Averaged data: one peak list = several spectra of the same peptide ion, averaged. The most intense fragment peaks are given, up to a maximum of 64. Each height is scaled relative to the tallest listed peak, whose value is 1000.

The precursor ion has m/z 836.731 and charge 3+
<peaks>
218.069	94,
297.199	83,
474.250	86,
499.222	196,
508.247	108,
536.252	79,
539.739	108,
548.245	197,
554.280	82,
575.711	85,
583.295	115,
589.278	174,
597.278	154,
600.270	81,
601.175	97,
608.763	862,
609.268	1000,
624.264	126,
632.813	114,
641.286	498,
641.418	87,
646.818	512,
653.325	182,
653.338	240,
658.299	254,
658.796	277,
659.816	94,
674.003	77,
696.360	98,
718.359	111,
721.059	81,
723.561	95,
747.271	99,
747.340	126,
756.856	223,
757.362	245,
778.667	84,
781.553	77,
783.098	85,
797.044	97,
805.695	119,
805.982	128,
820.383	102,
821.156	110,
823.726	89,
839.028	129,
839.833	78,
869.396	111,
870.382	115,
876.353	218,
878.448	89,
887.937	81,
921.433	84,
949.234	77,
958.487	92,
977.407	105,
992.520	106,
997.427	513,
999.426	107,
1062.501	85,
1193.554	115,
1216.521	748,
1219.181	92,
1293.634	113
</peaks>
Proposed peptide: QQQQQPMQPVVPAATDDGDAAAGGK 90%
Calculated mass: 2507.1711 Da
Explained intensity: 49%
Bonds covered: 10 of 24
Annotation:
<peaks>
218.069	94 <n/a>,
297.199	83 <n/a>,
474.250	86 <y6>,
499.222	196 <n/a>,
508.247	108 <n/a>,
536.252	79 <n/a>,
539.739	108 <n/a>,
548.245	197 <n/a>,
554.280	82 <n/a>,
575.711	85 <n/a>,
583.295	115 <n/a>,
589.278	174 <y7>,
597.278	154 <n/a>,
600.270	81 <n/a>,
601.175	97 <n/a>,
608.763	862 <y14++>,
609.268	1000 <y14++ 13C>,
624.264	126 <b5-NH3>,
632.813	114 <n/a>,
641.286	498 <b5>,
641.418	87 <n/a>,
646.818	512 <n/a>,
653.325	182 <n/a>,
653.338	240 <n/a>,
658.299	254 <y15++>,
658.796	277 <y15++ 13C>,
659.816	94 <n/a>,
674.003	77 <n/a>,
696.360	98 <n/a>,
718.359	111 <n/a>,
721.059	81 <n/a>,
723.561	95 <n/a>,
747.271	99 <n/a>,
747.340	126 <y17-H2O++>,
756.856	223 <n/a>,
757.362	245 <n/a>,
778.667	84 <n/a>,
781.553	77 <n/a>,
783.098	85 <n/a>,
797.044	97 <n/a>,
805.695	119 <n/a>,
805.982	128 <n/a>,
820.383	102 <y18++>,
821.156	110 <n/a>,
823.726	89 <n/a>,
839.028	129 <n/a>,
839.833	78 <n/a>,
869.396	111 <b7>,
870.382	115 <n/a>,
876.353	218 <y10>,
878.448	89 <n/a>,
887.937	81 <n/a>,
921.433	84 <n/a>,
949.234	77 <n/a>,
958.487	92 <n/a>,
977.407	105 <y11>,
992.520	106 <n/a>,
997.427	513 <b8>,
999.426	107 <n/a>,
1062.501	85 <y22++>,
1193.554	115 <b10>,
1216.521	748 <y14>,
1219.181	92 <n/a>,
1293.634	113 <n/a>
</peaks>

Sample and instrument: Species sampled: Zea mays. Peptide fragmentation: CID.